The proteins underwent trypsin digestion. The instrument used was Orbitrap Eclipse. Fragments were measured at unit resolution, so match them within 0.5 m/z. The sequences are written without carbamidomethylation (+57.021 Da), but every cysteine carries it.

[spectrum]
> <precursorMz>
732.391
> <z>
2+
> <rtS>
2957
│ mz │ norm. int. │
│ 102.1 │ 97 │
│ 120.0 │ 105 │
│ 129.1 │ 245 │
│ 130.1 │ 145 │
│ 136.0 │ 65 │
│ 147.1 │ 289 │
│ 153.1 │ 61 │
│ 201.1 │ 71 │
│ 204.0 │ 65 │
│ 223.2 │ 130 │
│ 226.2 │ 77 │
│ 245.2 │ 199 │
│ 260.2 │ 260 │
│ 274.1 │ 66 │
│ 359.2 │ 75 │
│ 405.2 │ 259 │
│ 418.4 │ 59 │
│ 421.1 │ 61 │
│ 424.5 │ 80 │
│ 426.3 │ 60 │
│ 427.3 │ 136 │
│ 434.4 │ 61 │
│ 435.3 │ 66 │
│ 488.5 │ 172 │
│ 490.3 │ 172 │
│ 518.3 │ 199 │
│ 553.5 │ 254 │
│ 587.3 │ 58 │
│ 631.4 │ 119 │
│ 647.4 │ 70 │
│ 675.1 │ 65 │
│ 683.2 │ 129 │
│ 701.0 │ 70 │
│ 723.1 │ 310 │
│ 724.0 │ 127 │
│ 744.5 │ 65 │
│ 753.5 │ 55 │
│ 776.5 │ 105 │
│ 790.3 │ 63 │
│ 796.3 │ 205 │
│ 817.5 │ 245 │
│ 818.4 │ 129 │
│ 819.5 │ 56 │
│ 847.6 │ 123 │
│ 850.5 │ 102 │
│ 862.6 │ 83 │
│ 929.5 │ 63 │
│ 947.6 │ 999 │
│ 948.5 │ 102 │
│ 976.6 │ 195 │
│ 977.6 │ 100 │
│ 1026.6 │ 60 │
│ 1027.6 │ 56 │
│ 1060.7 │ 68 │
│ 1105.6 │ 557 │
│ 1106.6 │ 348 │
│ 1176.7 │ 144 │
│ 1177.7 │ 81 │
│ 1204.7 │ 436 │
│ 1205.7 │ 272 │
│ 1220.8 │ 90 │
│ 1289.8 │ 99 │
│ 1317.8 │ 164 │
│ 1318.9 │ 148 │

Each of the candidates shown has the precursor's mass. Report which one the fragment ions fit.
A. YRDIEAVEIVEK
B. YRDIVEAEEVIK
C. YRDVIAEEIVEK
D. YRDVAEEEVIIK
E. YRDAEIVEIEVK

B fits best. How many b and y ions match? 7 for A, 15 for B, 10 for C, 5 for D and 7 for E.

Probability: 0.99
Peak labels: y1-H2O 129.1, y1 147.1, y2 260.2, y3 359.2, b3-NH3 418.4, b7^2 424.5, b3 435.3, y4 488.5, b9^2 553.5, b5 647.4, prec-H2O^2 723.1, b6 776.5, y7 817.5, y7 isotope 818.4, b7 847.6, b8 976.6, b8 isotope 977.6, b9 1105.6, b9 isotope 1106.6, a10 1176.7, b10 1204.7, b10 isotope 1205.7, a11 1289.8, b11 1317.8, b11 isotope 1318.9